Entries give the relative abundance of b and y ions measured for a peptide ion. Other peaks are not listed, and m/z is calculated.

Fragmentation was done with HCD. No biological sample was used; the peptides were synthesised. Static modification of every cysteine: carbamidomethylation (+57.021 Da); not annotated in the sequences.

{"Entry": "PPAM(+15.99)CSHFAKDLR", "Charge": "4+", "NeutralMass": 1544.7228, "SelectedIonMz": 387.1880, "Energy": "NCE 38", "mass": [175.119, 195.113, 266.150, 288.203, 375.219, 399.157, 403.230, 413.185, 443.748, 487.264, 531.325, 567.280, 602.362, 660.248, 749.430, 797.307, 886.489, 973.521, 1133.552], "rel_int": [240, 20, 50, 999, 10, 20, 150, 20, 50, 20, 60, 20, 180, 20, 170, 10, 40, 40, 20], "assignment": ["y1", "b2", "b3", "y2", "y6++", "b7++", "y3", "b4", "y7++", "y8++", "y4", "y9++", "y5", "b6", "y6", "b7", "y7", "y8", "y9"]}

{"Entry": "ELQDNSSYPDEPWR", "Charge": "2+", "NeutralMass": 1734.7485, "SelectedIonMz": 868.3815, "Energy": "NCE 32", "mass": [175.119, 243.134, 361.198, 371.193, 458.251, 486.219, 587.294, 600.262, 687.294, 702.321, 799.373, 962.437, 1049.469, 1136.501, 1250.544, 1365.571, 1493.629], "rel_int": [80, 40, 20, 40, 470, 20, 430, 20, 20, 50, 999, 220, 230, 190, 130, 180, 40], "assignment": ["y1", "b2", "y2", "b3", "y3", "b4", "y4", "b5", "b6", "y5", "y6", "y7", "y8", "y9", "y10", "y11", "y12"]}

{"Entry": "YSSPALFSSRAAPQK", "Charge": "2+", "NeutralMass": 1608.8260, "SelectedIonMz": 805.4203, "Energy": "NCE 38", "mass": [147.113, 251.103, 275.171, 372.224, 552.812, 588.330, 636.857, 680.373, 757.432, 844.464, 991.532, 1104.616, 1175.653, 1238.616, 1272.706, 1359.738, 1446.770, 1463.728], "rel_int": [210, 70, 80, 529, 60, 70, 250, 60, 160, 549, 999, 569, 310, 90, 549, 110, 70, 50], "assignment": ["y1", "b2", "y2", "y3", "y10++", "y11++", "y12++", "y13++", "y7", "y8", "y9", "y10", "y11", "b12", "y12", "y13", "y14", "b14"]}

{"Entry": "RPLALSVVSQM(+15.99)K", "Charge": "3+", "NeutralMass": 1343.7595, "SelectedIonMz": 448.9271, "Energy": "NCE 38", "mass": [147.113, 254.161, 276.187, 294.148, 304.657, 319.703, 367.245, 422.207, 438.282, 509.239, 546.310, 551.366, 608.307, 638.398, 737.467, 794.408], "rel_int": [70, 70, 10, 500, 30, 50, 220, 60, 999, 749, 20, 490, 400, 789, 310, 40], "assignment": ["y1", "b2", "b5++", "y2", "y5++", "b6++", "b3", "y3", "b4", "y4", "y10++", "b5", "y5", "b6", "b7", "y7"]}

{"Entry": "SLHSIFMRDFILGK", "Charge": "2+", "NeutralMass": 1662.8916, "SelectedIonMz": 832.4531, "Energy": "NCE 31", "mass": [147.113, 204.134, 317.218, 338.182, 425.214, 430.302, 538.298, 544.271, 577.371, 617.805, 674.348, 685.367, 730.890, 732.395, 759.400, 848.499, 979.539, 1087.535, 1126.608, 1234.604, 1239.692, 1326.724, 1347.688, 1460.772, 1463.783, 1517.793], "rel_int": [210, 683, 579, 631, 315, 53, 105, 158, 158, 579, 421, 105, 210, 999, 105, 105, 158, 158, 579, 210, 263, 789, 473, 263, 53, 53], "assignment": ["y1", "y2", "y3", "b3", "b4", "y4", "b5", "b9++", "y5", "b10++", "b11++", "b6", "b12++", "y12++", "b13++", "y7", "y8", "b9", "y9", "b10", "y10", "y11", "b11", "b12", "y12", "b13"]}

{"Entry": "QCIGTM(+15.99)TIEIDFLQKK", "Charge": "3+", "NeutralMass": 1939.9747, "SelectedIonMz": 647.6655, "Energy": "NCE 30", "mass": [147.113, 275.208, 289.096, 332.213, 403.266, 446.269, 510.790, 516.350, 617.856, 663.419, 691.373, 707.285, 741.897, 770.408, 778.446, 808.333, 826.950, 891.530, 906.965, 1020.572, 1133.656, 1234.704], "rel_int": [200, 150, 200, 100, 150, 150, 150, 100, 100, 300, 200, 50, 150, 949, 549, 100, 400, 450, 50, 999, 200, 150], "assignment": ["y1", "y2", "b2", "y5++", "y3", "y7++", "y8++", "y4", "y10++", "y5", "y11++", "b6", "y12++", "y13++", "y6", "b7", "y14++", "y7", "y15++", "y8", "y9", "y10"]}

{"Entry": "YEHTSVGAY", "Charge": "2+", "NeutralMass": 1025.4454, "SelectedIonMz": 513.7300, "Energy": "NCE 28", "mass": [182.081, 253.118, 310.140, 423.193, 430.172, 531.220, 618.252, 717.320, 774.342, 845.379], "rel_int": [999, 150, 40, 20, 50, 60, 70, 80, 300, 519], "assignment": ["y1", "y2", "y3", "b8++", "b3", "b4", "b5", "b6", "b7", "b8"]}

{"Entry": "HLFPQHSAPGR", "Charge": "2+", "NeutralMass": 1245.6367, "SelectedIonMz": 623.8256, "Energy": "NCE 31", "mass": [175.119, 251.150, 312.169, 312.664, 329.193, 398.219, 400.230, 425.220, 487.262, 498.754, 555.296, 624.321, 752.380, 760.389, 849.433, 996.501, 1072.532, 1109.585], "rel_int": [60, 769, 20, 20, 80, 320, 40, 150, 80, 230, 60, 609, 40, 20, 999, 789, 10, 140], "assignment": ["y1", "b2", "b5++", "y6++", "y3", "b3", "y4", "y8++", "y5", "y9++", "y10++", "y6", "y7", "b6", "y8", "y9", "b10", "y10"]}